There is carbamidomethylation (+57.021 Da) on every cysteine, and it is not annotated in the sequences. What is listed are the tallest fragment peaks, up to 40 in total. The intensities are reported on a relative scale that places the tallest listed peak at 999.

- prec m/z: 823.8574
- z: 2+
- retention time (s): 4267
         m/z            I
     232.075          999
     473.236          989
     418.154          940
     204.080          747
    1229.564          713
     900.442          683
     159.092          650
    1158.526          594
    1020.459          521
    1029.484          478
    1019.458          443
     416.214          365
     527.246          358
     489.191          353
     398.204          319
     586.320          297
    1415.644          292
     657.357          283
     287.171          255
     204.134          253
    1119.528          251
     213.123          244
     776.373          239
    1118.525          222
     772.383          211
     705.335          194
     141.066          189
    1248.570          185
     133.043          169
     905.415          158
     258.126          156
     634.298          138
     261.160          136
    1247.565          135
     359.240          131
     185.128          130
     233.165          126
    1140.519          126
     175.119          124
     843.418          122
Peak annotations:
mz,ion
133.043,a1
159.092,immonium W
185.128,int. AL
204.080,a2
204.134,y2
232.075,b2
398.204,y4-H2O
416.214,y4
418.154,b3
473.236,y5
489.191,b4
586.320,y6
657.357,y7
772.383,y8
843.418,y9
900.442,y10
1029.484,y11
1140.519,y12-H2O
1158.526,y12
1229.564,y13
1415.644,y14
Candidate: CAWAEEGADALGPDGK, 99%
Modifications: only the fixed ones; Elemental formula: C69H103N19O26S; Error: -2.4 ppm; Cleavages seen: 12 of 15; Organism: Homo sapiens; Observed mass: 1645.700 Da

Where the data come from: Material from Homo sapiens was analysed. Sample conditions: method: Q Exactive, LC-MS/MS. Precursor fragmentation: HCD.